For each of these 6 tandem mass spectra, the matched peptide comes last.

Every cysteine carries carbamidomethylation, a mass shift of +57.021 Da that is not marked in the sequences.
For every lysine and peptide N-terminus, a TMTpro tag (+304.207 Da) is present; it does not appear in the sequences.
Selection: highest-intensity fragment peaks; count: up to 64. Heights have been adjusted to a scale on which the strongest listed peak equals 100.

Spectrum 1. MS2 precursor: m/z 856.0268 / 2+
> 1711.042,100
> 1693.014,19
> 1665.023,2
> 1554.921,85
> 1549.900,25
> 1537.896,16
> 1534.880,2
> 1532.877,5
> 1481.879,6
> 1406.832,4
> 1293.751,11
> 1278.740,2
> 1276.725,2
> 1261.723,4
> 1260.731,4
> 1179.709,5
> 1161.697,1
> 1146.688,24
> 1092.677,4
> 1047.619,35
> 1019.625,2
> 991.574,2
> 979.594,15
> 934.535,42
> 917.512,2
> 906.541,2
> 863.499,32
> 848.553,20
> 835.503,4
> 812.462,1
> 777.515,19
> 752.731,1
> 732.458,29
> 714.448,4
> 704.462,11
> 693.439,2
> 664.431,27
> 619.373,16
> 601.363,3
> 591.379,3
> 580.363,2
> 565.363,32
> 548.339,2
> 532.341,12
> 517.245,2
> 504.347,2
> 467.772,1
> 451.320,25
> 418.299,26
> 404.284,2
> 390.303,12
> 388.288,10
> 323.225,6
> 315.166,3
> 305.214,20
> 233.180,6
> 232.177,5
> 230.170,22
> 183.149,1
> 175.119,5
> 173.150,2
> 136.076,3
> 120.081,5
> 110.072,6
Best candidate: LNSLMALVNK
Assignment confidence: confident, 99%
Lower-ranked matches: -
Molecular formula: C64[13C]14H137N15[15N]4O20S
Share of listed intensity explained: 68%
Bonds covered: 9 of 9
Order not shown by the fragments: none
Fragment matches:
> 1711.042,100 = prec+
> 1693.014,19 = none
> 1665.023,2 = none
> 1554.921,85 = none
> 1549.900,25 = none
> 1537.896,16 = none
> 1534.880,2 = none
> 1532.877,5 = none
> 1481.879,6 = none
> 1406.832,4 = none
> 1293.751,11 = y9+
> 1278.740,2 = none
> 1276.725,2 = y9-NH3+
> 1261.723,4 = none
> 1260.731,4 = b9+
> 1179.709,5 = y8+
> 1161.697,1 = y8-H2O+
> 1146.688,24 = b8+
> 1092.677,4 = y7+
> 1047.619,35 = b7+
> 1019.625,2 = a7+
> 991.574,2 = none
> 979.594,15 = y6+
> 934.535,42 = b6+
> 917.512,2 = b6-NH3+
> 906.541,2 = a6+
> 863.499,32 = b5+
> 848.553,20 = y5+
> 835.503,4 = a5+
> 812.462,1 = none
> 777.515,19 = y4+
> 752.731,1 = none
> 732.458,29 = b4+
> 714.448,4 = b4-H2O+
> 704.462,11 = a4+
> 693.439,2 = none
> 664.431,27 = y3+
> 619.373,16 = b3+
> 601.363,3 = b3-H2O+
> 591.379,3 = a3+
> 580.363,2 = none
> 565.363,32 = y2+
> 548.339,2 = y2-NH3+
> 532.341,12 = b2+
> 517.245,2 = none
> 504.347,2 = a2+
> 467.772,1 = none
> 451.320,25 = y1+
> 418.299,26 = b1+
> 404.284,2 = none
> 390.303,12 = a1+
> 388.288,10 = none
> 323.225,6 = none
> 315.166,3 = int NSL
> 305.214,20 = intact tag
> 233.180,6 = none
> 232.177,5 = none
> 230.170,22 = none
> 183.149,1 = none
> 175.119,5 = none
> 173.150,2 = none
> 136.076,3 = none
> 120.081,5 = none
> 110.072,6 = none

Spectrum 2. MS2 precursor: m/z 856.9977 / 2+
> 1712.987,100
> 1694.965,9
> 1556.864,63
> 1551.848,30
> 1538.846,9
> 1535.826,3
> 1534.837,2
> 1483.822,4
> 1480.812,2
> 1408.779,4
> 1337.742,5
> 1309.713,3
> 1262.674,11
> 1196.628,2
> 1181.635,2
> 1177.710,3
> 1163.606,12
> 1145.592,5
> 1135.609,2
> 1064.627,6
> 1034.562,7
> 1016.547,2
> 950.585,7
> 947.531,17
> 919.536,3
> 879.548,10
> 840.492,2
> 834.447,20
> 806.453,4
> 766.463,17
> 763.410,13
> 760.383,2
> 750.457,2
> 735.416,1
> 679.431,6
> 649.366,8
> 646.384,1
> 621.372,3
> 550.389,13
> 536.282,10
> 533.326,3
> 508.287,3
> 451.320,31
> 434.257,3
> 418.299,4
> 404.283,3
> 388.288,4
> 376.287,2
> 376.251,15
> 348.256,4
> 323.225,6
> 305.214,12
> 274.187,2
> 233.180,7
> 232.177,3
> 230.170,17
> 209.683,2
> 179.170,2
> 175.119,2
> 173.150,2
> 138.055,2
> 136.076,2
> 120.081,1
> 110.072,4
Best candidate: ACLNALSEVK
Assignment confidence: confident, 99%
Lower-ranked matches: -
Molecular formula: C62[13C]14H131N15[15N]4O22S
Share of listed intensity explained: 63%
Bonds covered: 9 of 9
Order not shown by the fragments: none
Fragment matches:
> 1712.987,100 = prec+
> 1694.965,9 = none
> 1556.864,63 = none
> 1551.848,30 = none
> 1538.846,9 = none
> 1535.826,3 = none
> 1534.837,2 = none
> 1483.822,4 = none
> 1480.812,2 = none
> 1408.779,4 = none
> 1337.742,5 = y9+
> 1309.713,3 = none
> 1262.674,11 = b9+
> 1196.628,2 = none
> 1181.635,2 = none
> 1177.710,3 = y8+
> 1163.606,12 = b8+
> 1145.592,5 = b8-H2O+
> 1135.609,2 = a8+
> 1064.627,6 = y7+
> 1034.562,7 = b7+
> 1016.547,2 = b7-H2O+
> 950.585,7 = y6+
> 947.531,17 = b6+
> 919.536,3 = a6+
> 879.548,10 = y5+
> 840.492,2 = none
> 834.447,20 = b5+
> 806.453,4 = a5+
> 766.463,17 = y4+
> 763.410,13 = b4+
> 760.383,2 = none
> 750.457,2 = none
> 735.416,1 = a4+
> 679.431,6 = y3+
> 649.366,8 = b3+
> 646.384,1 = none
> 621.372,3 = a3+
> 550.389,13 = y2+
> 536.282,10 = b2+
> 533.326,3 = none
> 508.287,3 = a2+
> 451.320,31 = y1+
> 434.257,3 = none
> 418.299,4 = none
> 404.283,3 = none
> 388.288,4 = none
> 376.287,2 = none
> 376.251,15 = b1+
> 348.256,4 = a1+
> 323.225,6 = none
> 305.214,12 = intact tag
> 274.187,2 = none
> 233.180,7 = none
> 232.177,3 = none
> 230.170,17 = none
> 209.683,2 = none
> 179.170,2 = none
> 175.119,2 = none
> 173.150,2 = none
> 138.055,2 = none
> 136.076,2 = none
> 120.081,1 = none
> 110.072,4 = none

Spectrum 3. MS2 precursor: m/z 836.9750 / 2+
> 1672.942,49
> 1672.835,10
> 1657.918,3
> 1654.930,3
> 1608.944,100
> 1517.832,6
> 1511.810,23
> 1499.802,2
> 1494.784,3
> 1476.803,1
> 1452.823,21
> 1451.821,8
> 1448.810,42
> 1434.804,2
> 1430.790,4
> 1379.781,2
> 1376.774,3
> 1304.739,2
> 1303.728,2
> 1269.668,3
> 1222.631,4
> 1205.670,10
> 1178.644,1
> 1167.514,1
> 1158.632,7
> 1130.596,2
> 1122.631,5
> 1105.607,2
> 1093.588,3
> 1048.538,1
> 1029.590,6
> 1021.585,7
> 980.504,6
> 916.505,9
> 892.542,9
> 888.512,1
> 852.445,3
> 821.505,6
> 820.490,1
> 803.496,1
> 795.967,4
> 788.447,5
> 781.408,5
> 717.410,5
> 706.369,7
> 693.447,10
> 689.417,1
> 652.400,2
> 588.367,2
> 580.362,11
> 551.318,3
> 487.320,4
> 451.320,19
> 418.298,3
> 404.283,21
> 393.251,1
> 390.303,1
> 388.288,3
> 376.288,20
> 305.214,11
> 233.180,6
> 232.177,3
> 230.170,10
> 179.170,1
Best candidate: VM(+15.99)TEAQLEK
Assignment confidence: confident, 99%
Lower-ranked matches: -
Molecular formula: C60[13C]14H127N13[15N]4O23S
Share of listed intensity explained: 46%
Bonds covered: 8 of 8
Order not shown by the fragments: none
Fragment matches:
> 1672.942,49 = prec+
> 1672.835,10 = none
> 1657.918,3 = none
> 1654.930,3 = none
> 1608.944,100 = none
> 1517.832,6 = none
> 1511.810,23 = none
> 1499.802,2 = none
> 1494.784,3 = none
> 1476.803,1 = none
> 1452.823,21 = none
> 1451.821,8 = none
> 1448.810,42 = none
> 1434.804,2 = none
> 1430.790,4 = none
> 1379.781,2 = none
> 1376.774,3 = none
> 1304.739,2 = none
> 1303.728,2 = none
> 1269.668,3 = y8+
> 1222.631,4 = b8+
> 1205.670,10 = y8-CH4SO+
> 1178.644,1 = none
> 1167.514,1 = none
> 1158.632,7 = b8-CH4SO+
> 1130.596,2 = none
> 1122.631,5 = y7+
> 1105.607,2 = y7-NH3+
> 1093.588,3 = b7+
> 1048.538,1 = none
> 1029.590,6 = b7-CH4SO+
> 1021.585,7 = y6+
> 980.504,6 = b6+
> 916.505,9 = b6-CH4SO+
> 892.542,9 = y5+
> 888.512,1 = none
> 852.445,3 = b5+
> 821.505,6 = y4+
> 820.490,1 = none
> 803.496,1 = y4-H2O+
> 795.967,4 = none
> 788.447,5 = b5-CH4SO+
> 781.408,5 = b4+
> 717.410,5 = b4-CH4SO+
> 706.369,7 = none
> 693.447,10 = y3+
> 689.417,1 = none
> 652.400,2 = none
> 588.367,2 = b3-CH4SO+
> 580.362,11 = y2+
> 551.318,3 = b2+
> 487.320,4 = b2-CH4SO+
> 451.320,19 = y1+
> 418.298,3 = none
> 404.283,21 = b1+
> 393.251,1 = none
> 390.303,1 = none
> 388.288,3 = none
> 376.288,20 = a1+
> 305.214,11 = intact tag
> 233.180,6 = none
> 232.177,3 = none
> 230.170,10 = none
> 179.170,1 = none

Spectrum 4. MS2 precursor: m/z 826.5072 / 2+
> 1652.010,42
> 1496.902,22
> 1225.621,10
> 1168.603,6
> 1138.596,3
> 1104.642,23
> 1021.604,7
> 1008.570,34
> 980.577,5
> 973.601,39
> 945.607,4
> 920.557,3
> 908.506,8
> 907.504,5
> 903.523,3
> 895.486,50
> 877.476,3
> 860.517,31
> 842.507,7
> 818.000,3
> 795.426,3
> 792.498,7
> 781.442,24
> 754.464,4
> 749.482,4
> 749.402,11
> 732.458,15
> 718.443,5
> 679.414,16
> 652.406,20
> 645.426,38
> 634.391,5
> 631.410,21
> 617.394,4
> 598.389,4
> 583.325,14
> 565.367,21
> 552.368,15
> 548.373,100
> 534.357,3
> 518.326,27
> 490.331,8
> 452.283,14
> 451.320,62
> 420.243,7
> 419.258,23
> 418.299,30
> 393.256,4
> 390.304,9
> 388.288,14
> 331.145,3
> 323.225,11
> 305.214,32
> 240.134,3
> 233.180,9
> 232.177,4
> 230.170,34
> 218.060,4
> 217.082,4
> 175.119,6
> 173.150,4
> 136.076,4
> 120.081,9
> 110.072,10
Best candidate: NVLTQLMPK
Assignment confidence: confident, 99%
Lower-ranked matches: -
Molecular formula: C62[13C]14H132N14[15N]4O19S
Share of listed intensity explained: 48%
Bonds covered: 8 of 8
Order not shown by the fragments: none
Fragment matches:
> 1652.010,42 = prec+
> 1496.902,22 = none
> 1225.621,10 = none
> 1168.603,6 = none
> 1138.596,3 = none
> 1104.642,23 = b7+
> 1021.604,7 = y6+
> 1008.570,34 = none
> 980.577,5 = none
> 973.601,39 = b6+
> 945.607,4 = a6+
> 920.557,3 = y5+
> 908.506,8 = none
> 907.504,5 = none
> 903.523,3 = y5-NH3+
> 895.486,50 = none
> 877.476,3 = none
> 860.517,31 = b5+
> 842.507,7 = b5-H2O+
> 818.000,3 = prec-NH3++
> 795.426,3 = none
> 792.498,7 = y4+
> 781.442,24 = none
> 754.464,4 = none
> 749.482,4 = none
> 749.402,11 = none
> 732.458,15 = b4+
> 718.443,5 = none
> 679.414,16 = y3+
> 652.406,20 = none
> 645.426,38 = none
> 634.391,5 = none
> 631.410,21 = b3+
> 617.394,4 = none
> 598.389,4 = none
> 583.325,14 = none
> 565.367,21 = none
> 552.368,15 = none
> 548.373,100 = y2+
> 534.357,3 = none
> 518.326,27 = b2+
> 490.331,8 = a2+
> 452.283,14 = none
> 451.320,62 = y1+
> 420.243,7 = none
> 419.258,23 = b1+
> 418.299,30 = none
> 393.256,4 = none
> 390.304,9 = none
> 388.288,14 = none
> 331.145,3 = none
> 323.225,11 = none
> 305.214,32 = intact tag
> 240.134,3 = none
> 233.180,9 = none
> 232.177,4 = none
> 230.170,34 = none
> 218.060,4 = none
> 217.082,4 = none
> 175.119,6 = none
> 173.150,4 = none
> 136.076,4 = none
> 120.081,9 = none
> 110.072,10 = none

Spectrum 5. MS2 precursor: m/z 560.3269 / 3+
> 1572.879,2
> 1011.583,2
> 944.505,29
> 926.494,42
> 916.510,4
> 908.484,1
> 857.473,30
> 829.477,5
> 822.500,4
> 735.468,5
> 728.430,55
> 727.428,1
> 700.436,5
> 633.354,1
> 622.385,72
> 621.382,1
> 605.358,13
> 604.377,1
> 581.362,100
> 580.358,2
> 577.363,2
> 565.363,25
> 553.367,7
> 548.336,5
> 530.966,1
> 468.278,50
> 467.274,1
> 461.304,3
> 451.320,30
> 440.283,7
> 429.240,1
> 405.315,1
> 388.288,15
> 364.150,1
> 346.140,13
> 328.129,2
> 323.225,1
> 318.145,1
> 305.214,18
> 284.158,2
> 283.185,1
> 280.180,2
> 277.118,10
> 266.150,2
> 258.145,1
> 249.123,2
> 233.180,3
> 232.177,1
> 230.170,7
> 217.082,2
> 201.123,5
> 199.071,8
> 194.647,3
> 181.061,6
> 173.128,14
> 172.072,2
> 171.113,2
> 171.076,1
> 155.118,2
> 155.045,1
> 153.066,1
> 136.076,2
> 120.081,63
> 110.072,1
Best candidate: YIFESLGNK
Assignment confidence: confident, 99%
Lower-ranked matches: -
Molecular formula: C66[13C]14H125N13[15N]4O21
Share of listed intensity explained: 90%
Bonds covered: 8 of 8
Order not shown by the fragments: none
Fragment matches:
> 1572.879,2 = none
> 1011.583,2 = none
> 944.505,29 = b5+
> 926.494,42 = b5-H2O+
> 916.510,4 = a5+
> 908.484,1 = none
> 857.473,30 = b4+
> 829.477,5 = a4+
> 822.500,4 = y5+
> 735.468,5 = y4+
> 728.430,55 = b3+
> 727.428,1 = none
> 700.436,5 = a3+
> 633.354,1 = none
> 622.385,72 = y3+
> 621.382,1 = none
> 605.358,13 = y3-NH3+
> 604.377,1 = y3-H2O+
> 581.362,100 = b2+
> 580.358,2 = none
> 577.363,2 = none
> 565.363,25 = y2+
> 553.367,7 = a2+
> 548.336,5 = y2-NH3+
> 530.966,1 = none
> 468.278,50 = b1+
> 467.274,1 = y6-H2O++
> 461.304,3 = none
> 451.320,30 = y1+
> 440.283,7 = a1+
> 429.240,1 = none
> 405.315,1 = none
> 388.288,15 = none
> 364.150,1 = int FES
> 346.140,13 = int FES-H2O
> 328.129,2 = none
> 323.225,1 = none
> 318.145,1 = none
> 305.214,18 = intact tag
> 284.158,2 = none
> 283.185,1 = y2++
> 280.180,2 = none
> 277.118,10 = int FE
> 266.150,2 = none
> 258.145,1 = int SLG
> 249.123,2 = int FE-CO
> 233.180,3 = none
> 232.177,1 = none
> 230.170,7 = none
> 217.082,2 = int ES
> 201.123,5 = int SL
> 199.071,8 = int ES-H2O
> 194.647,3 = none
> 181.061,6 = none
> 173.128,14 = int SL-CO
> 172.072,2 = int GN
> 171.113,2 = int LG
> 171.076,1 = none
> 155.118,2 = none
> 155.045,1 = none
> 153.066,1 = none
> 136.076,2 = Y immonium
> 120.081,63 = F immonium
> 110.072,1 = none

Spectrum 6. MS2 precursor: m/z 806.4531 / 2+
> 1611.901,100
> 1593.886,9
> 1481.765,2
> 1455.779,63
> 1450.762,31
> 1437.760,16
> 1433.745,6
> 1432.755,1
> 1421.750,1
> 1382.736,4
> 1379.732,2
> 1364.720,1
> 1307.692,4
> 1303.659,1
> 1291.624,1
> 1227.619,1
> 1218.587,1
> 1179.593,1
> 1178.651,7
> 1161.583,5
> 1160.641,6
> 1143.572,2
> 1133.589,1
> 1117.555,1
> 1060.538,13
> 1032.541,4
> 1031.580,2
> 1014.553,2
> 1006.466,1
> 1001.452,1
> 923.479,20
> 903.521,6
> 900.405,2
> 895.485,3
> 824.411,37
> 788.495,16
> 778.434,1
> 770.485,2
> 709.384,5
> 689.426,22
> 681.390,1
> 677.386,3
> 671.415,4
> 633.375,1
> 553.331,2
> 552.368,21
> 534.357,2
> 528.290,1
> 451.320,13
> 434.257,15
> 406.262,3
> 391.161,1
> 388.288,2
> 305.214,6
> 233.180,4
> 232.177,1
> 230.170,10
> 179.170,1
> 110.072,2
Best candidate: EFQDVHTK
Assignment confidence: confident, 99%
Lower-ranked matches: -
Molecular formula: C60[13C]14H116N14[15N]4O21
Share of listed intensity explained: 64%
Bonds covered: 7 of 7
Order not shown by the fragments: none
Fragment matches:
> 1611.901,100 = prec+
> 1593.886,9 = none
> 1481.765,2 = none
> 1455.779,63 = none
> 1450.762,31 = none
> 1437.760,16 = none
> 1433.745,6 = none
> 1432.755,1 = none
> 1421.750,1 = none
> 1382.736,4 = none
> 1379.732,2 = none
> 1364.720,1 = none
> 1307.692,4 = none
> 1303.659,1 = none
> 1291.624,1 = none
> 1227.619,1 = none
> 1218.587,1 = none
> 1179.593,1 = none
> 1178.651,7 = y7+
> 1161.583,5 = b7+
> 1160.641,6 = y7-H2O+
> 1143.572,2 = b7-H2O+
> 1133.589,1 = a7+
> 1117.555,1 = none
> 1060.538,13 = b6+
> 1032.541,4 = a6+
> 1031.580,2 = y6+
> 1014.553,2 = y6-NH3+
> 1006.466,1 = none
> 1001.452,1 = none
> 923.479,20 = b5+
> 903.521,6 = y5+
> 900.405,2 = none
> 895.485,3 = a5+
> 824.411,37 = b4+
> 788.495,16 = y4+
> 778.434,1 = none
> 770.485,2 = y4-H2O+
> 709.384,5 = b3+
> 689.426,22 = y3+
> 681.390,1 = a3+
> 677.386,3 = none
> 671.415,4 = y3-H2O+
> 633.375,1 = none
> 553.331,2 = a2+
> 552.368,21 = y2+
> 534.357,2 = y2-H2O+
> 528.290,1 = none
> 451.320,13 = y1+
> 434.257,15 = b1+
> 406.262,3 = a1+
> 391.161,1 = int FQD
> 388.288,2 = none
> 305.214,6 = intact tag
> 233.180,4 = none
> 232.177,1 = none
> 230.170,10 = none
> 179.170,1 = none
> 110.072,2 = H immonium

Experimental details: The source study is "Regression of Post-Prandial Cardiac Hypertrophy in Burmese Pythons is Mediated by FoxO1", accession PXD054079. Organism of origin: Python bivittatus. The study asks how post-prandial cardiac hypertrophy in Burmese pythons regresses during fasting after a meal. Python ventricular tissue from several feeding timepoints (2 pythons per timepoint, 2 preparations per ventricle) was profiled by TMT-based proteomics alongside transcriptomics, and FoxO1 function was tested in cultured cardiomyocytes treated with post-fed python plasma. The peptides come from proteins digested with trypsin. Instrument | Q Exactive HF-X. Note that fragments of known charge are reported as if singly charged.